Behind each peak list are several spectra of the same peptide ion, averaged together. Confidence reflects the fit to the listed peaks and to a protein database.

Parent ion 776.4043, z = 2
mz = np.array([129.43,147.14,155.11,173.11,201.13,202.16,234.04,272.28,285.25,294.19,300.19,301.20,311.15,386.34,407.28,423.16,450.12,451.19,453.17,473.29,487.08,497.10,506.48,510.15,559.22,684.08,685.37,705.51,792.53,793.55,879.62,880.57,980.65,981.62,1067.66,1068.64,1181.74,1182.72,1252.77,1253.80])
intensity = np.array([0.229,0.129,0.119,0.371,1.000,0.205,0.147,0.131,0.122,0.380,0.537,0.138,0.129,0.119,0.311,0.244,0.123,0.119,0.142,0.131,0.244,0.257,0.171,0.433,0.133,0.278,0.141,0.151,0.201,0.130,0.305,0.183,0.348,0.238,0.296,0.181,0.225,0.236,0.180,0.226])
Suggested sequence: AEVANSTSSAQVIFK [near certain]
Mods: none
Molecular formula: C67H110N18O24
Matched intensity: 58%
Peak annotations:
147.14,y1
173.11,a2
201.13,b2
272.28,a3
294.19,y2
300.19,b3
407.28,y3
506.48,y4
705.51,y6
792.53,y7
793.55,y7 M+1
879.62,y8
880.57,y8 M+1
980.65,y9
981.62,y9 M+1
1067.66,y10
1068.64,y10 M+1
1181.74,y11
1252.77,y12

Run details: Material from Zea mays was analysed. Ion dissociation was performed by HCD. Fragments were measured at unit resolution, so match them within 0.5 m/z.